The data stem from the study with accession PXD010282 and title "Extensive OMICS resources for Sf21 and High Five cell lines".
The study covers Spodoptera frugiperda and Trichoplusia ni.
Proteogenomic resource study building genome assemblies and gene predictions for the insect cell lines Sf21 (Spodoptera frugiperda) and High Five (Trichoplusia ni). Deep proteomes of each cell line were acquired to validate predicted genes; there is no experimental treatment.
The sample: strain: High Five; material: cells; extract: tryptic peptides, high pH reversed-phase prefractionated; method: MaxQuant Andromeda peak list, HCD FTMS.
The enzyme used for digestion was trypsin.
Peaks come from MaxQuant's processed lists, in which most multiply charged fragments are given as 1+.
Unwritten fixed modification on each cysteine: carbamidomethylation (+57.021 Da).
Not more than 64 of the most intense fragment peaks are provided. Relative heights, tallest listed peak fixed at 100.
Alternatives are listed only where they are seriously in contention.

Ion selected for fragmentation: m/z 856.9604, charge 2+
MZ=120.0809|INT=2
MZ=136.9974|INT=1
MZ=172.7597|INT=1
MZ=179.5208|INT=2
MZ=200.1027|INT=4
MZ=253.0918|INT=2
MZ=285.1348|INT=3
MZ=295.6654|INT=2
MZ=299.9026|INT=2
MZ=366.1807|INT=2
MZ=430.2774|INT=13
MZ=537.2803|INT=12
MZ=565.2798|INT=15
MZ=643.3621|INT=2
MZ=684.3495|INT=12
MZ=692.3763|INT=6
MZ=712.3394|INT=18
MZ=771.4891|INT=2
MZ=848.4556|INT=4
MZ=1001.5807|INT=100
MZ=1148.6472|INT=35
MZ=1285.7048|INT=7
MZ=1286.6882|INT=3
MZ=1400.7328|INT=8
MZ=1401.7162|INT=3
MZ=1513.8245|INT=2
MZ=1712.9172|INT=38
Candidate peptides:
#1 GAALDHFPLVFDALAR	high, 90%
Monoisotopic mass: 1711.9046 Da
Mass error: +1.0 ppm
Bond coverage: 7 of 15
Source protein: Protein VAC14 homolog (LOC113505326, A0A7E5WU15)
Residues: 125-140
Protein's organism: Trichoplusia ni
Marked peaks:
120.0809  immonium F
200.1027  b3
253.0918  internal-DH
285.1348  internal-HF
430.2774  y4
537.2803  a6
565.2798  b6
643.3621  y11 2+
684.3495  a7
692.3763  y6
712.3394  b7
848.4556  precursor-NH3 2+
1001.5807  y9
1148.6472  y10
1285.7048  y11
1400.7328  y12
1513.8245  y13
1712.9172  precursor